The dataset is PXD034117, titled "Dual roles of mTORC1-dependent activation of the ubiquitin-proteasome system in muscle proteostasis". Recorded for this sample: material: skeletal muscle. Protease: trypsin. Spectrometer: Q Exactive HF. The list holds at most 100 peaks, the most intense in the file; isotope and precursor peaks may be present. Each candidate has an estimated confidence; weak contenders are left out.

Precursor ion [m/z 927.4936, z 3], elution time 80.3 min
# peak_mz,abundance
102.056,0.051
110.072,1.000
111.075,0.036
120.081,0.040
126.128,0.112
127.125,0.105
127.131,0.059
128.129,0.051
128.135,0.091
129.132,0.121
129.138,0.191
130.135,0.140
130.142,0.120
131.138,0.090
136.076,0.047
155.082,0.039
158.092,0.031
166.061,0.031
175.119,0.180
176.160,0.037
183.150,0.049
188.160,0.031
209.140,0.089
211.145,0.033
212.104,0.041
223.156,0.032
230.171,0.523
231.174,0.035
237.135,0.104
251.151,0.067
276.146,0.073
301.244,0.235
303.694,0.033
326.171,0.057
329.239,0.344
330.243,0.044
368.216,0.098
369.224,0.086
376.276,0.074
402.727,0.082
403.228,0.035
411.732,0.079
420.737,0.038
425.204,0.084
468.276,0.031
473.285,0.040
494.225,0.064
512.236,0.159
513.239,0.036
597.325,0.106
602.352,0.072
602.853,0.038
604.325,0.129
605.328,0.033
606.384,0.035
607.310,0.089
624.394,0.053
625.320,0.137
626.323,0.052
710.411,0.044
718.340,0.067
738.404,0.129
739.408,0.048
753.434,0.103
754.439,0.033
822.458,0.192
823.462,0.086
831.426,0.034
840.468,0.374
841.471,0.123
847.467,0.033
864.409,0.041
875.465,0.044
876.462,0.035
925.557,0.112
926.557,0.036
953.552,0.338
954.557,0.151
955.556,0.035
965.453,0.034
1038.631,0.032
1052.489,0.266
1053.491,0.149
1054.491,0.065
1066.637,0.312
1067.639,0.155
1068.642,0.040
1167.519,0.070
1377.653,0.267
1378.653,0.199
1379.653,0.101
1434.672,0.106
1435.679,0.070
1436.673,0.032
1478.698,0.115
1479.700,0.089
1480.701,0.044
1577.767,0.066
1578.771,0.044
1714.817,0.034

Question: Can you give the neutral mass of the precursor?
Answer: 2779.459 Da, from (m/z − 1.00728) × 3.

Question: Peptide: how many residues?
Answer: Peptide length = 23 residues.

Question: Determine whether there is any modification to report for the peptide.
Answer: Yes, it bears a TMT 6/10/11-plex tag on the N-terminus.

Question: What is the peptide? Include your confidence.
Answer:
* [+229.1629]-VPPTESIIHVTPLDSTMEMGQLR (near certain, 99%)

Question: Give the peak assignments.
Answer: 102.056 (imm. E); 110.072 (imm. H); 111.075 (imm. H M+1); 126.128 (tag reporter); 127.125 (tag reporter); 127.131 (tag reporter); 128.129 (tag reporter); 128.135 (tag reporter); 129.132 (tag reporter); 129.138 (tag reporter); 130.135 (tag reporter); 130.142 (tag reporter); 131.138 (tag reporter); 158.092 (y_1-NH3); 175.119 (y_1); 183.150 (int PL-CO); 209.140 (int HV-CO); 211.145 (int PL); 223.156 (int IH-CO); 230.171 (tag ion); 231.174 (tag ion M+1); 237.135 (int HV); 251.151 (int IH); 301.244 (a_1); 326.171 (int PLD); 329.239 (b_1); 330.243 (b_1 M+1); 425.204 (int PPTE); 473.285 (y_4); 512.236 (int PPTES); 513.239 (int PPTES M+1); 602.352 (b_9++); 602.853 (b_9++ M+1); 604.325 (y_5); 605.328 (y_5 M+1); 606.384 (b_4-H2O); 624.394 (b_4); 625.320 (int PPTESI); 626.323 (int PPTESI M+1); 753.434 (b_5); 754.439 (b_5 M+1); 822.458 (b_6-H2O); 823.462 (b_6-H2O M+1); 840.468 (b_6); 841.471 (b_6 M+1); 864.409 (y_7); 925.557 (a_7); 926.557 (a_7 M+1); 953.552 (b_7); 954.557 (b_7 M+1); 955.556 (b_7 M+2); 965.453 (y_8); 1052.489 (y_9); 1053.491 (y_9 M+1); 1054.491 (y_9 M+2); 1066.637 (b_8); 1067.639 (b_8 M+1); 1068.642 (b_8 M+2); 1167.519 (y_10); 1377.653 (y_12); 1378.653 (y_12 M+1); 1379.653 (y_12 M+2); 1478.698 (y_13); 1479.700 (y_13 M+1); 1480.701 (y_13 M+2); 1577.767 (y_14); 1578.771 (y_14 M+1); 1714.817 (y_15)

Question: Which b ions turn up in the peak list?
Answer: b1, b4, b5, b6, b7, b8 and b9.

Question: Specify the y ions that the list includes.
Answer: y1, y4, y5, y7, y8, y9, y10, y12, y13, y14 and y15.